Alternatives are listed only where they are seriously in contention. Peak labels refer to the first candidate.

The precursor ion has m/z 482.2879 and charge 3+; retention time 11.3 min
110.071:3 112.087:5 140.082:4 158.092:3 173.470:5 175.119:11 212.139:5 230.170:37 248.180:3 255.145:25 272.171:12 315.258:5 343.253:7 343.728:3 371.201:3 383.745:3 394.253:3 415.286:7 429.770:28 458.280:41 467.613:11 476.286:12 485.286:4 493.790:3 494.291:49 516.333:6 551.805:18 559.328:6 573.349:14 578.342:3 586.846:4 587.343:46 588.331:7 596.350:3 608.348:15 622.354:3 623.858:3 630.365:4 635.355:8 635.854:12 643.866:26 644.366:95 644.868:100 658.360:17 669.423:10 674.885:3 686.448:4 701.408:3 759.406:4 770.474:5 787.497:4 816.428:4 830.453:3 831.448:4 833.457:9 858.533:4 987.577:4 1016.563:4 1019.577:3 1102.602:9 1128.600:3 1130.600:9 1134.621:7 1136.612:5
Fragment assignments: 175.119: y1 +R, 272.171: y2 +P, 686.448: y4 +GK[+229.1629], 343.728: y4(2+), 787.497: y5 +T, 394.253: y5(2+), 858.533: y6 +A, 429.770: y6(2+), 987.577: y7 +E, 494.291: y7(2+), 1102.602: y8 +D, 551.805: y8(2+), 343.253: b1 +[+229.1629]-I, 458.280: b2 +D, 658.360: b4 +EA, 759.406: b5 +T, 816.428: b6 +G, 587.343: b7(2+) +K[+229.1629], 158.092: y1-NH3, 255.145: y2-NH3, 669.423: y4-NH3, 770.474: y5-NH3, 485.286: y7-H2O(2+), 578.342: b7-H2O(2+), 315.258: a1, 559.328: a3, 630.365: a4, 476.286: precursor-H2O(3+), 415.286: int GK[+229.1629], 516.333: int TGK[+229.1629], 112.087: imm(R-NH3), 230.170: whole tag
Interpretation: [+229.1629]-IDEATGK[+229.1629]PR
Confidence in the match: almost certain, 99%
Alternative assignments: nothing close
Chemical formula: C57[13C]8H111N15[15N]2O19
Calculated monoisotopic mass: 1443.8451 Da
Precursor mass error: -2.2 ppm
From protein: Putative bhlh/zip transcription factor (CTHT_0009920, G0S0G3)
Neutral mass: 1443.842 Da
Stretches of unproven order: none

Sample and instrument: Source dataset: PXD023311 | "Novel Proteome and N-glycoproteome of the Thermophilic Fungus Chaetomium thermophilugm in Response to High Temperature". Origin (species): Thermochaetoides thermophila. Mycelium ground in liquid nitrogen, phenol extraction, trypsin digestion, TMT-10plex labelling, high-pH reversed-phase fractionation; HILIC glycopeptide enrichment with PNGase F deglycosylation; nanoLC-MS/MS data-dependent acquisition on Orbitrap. Experimental condition: strain: CGMCC 3.17990; material: mycelium; medium: CCM medium; time: 3 days growth; temperature: 30, 50 and 55 °C mixed in one TMT set; fraction: 2. Proteolysis: trypsin. The instrument was Q Exactive Plus, and the fragmentation method was HCD.